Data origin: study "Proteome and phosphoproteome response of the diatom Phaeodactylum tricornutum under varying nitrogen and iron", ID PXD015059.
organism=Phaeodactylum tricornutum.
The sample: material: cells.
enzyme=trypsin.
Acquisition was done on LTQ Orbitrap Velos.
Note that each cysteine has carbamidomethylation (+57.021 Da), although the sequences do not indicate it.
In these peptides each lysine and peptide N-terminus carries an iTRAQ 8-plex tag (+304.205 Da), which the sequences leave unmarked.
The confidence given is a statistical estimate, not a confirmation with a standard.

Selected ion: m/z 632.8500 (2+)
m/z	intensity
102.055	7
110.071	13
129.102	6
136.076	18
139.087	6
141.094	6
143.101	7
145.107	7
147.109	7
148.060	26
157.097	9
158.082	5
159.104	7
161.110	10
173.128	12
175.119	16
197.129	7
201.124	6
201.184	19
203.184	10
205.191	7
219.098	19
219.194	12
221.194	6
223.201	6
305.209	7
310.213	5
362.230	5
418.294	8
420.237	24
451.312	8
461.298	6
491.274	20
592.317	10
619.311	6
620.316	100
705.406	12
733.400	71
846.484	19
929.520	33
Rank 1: DAELLTVAE (prob. 0.99)
Precursor mass error: -0.8 ppm | Bonds covered: 7 of 8 | Protein: 40S ribosomal protein S21 (PTTT1_LOCUS33654, A0A8J9SAC0) | Species: Phaeodactylum tricornutum
Peak annotations: 148.060 [y1 +E]; 219.098 [y2 +A]; 420.237 [b1 +D]; 491.274 [b2 +A]; 620.316 [b3 +E]; 733.400 [b4 +L]; 846.484 [b5 +L]; 929.520 [b6-H2O]; 592.317 [a3]; 705.406 [a4]; 173.128 [TV-CO internal]; 201.124 [TV internal]; 102.055 [imm. E]; 305.209 [cleaved tag]